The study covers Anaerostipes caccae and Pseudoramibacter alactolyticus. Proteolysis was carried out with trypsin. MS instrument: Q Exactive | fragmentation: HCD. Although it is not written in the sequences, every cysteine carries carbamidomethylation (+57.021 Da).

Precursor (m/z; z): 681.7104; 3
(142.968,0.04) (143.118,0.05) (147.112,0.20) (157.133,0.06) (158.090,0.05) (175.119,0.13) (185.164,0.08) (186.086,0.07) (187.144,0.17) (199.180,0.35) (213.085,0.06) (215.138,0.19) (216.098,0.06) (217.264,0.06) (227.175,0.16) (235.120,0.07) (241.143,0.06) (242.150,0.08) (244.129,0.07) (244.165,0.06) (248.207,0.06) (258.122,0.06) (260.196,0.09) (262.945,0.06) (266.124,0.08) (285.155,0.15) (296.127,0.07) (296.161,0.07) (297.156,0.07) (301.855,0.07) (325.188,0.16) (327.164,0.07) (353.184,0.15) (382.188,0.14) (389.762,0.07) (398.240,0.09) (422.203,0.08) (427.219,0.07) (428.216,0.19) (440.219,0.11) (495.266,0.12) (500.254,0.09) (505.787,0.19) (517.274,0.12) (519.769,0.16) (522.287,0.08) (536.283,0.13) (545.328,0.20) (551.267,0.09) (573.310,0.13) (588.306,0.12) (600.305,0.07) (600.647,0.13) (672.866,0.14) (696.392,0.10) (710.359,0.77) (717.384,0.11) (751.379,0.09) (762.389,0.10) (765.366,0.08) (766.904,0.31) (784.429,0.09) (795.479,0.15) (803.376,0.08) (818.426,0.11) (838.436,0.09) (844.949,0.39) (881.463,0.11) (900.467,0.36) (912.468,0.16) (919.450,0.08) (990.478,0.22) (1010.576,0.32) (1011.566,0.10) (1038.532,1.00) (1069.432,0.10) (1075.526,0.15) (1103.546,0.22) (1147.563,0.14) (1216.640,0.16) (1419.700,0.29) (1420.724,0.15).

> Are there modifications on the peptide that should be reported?
No, there is none to report.

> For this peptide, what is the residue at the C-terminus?
Arginine (R)

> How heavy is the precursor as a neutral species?
2042.109 Da, from (m/z − 1.00728) × 3.

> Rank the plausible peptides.
IIQGVLPFHPSHSLPSASR
Estimated probability: 99%

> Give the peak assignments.
m/z 1038.532: y10+
m/z 710.359: y13++
m/z 844.949: y16++
m/z 900.467: y17-NH3++
m/z 199.180: a2+
m/z 766.904: y14++
m/z 1419.700: y13+
m/z 227.175: b2+
m/z 519.769: y10++
m/z 285.155: int(QGV)
m/z 382.188: int(PFH)
m/z 175.119: y1+
m/z 588.306: y11++
m/z 517.274: y5+
m/z 717.384: y7+
m/z 398.240: int(IQGV)
m/z 500.254: y5-NH3+
m/z 158.090: y1-NH3+

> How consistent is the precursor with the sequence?
Since the calculated m/z is 681.7093, the error works out to +1.6 ppm.

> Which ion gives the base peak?
The peak at m/z 1038.532 comes from y10+, that is, the last 10 residues (PSHSLPSASR), charge 1+.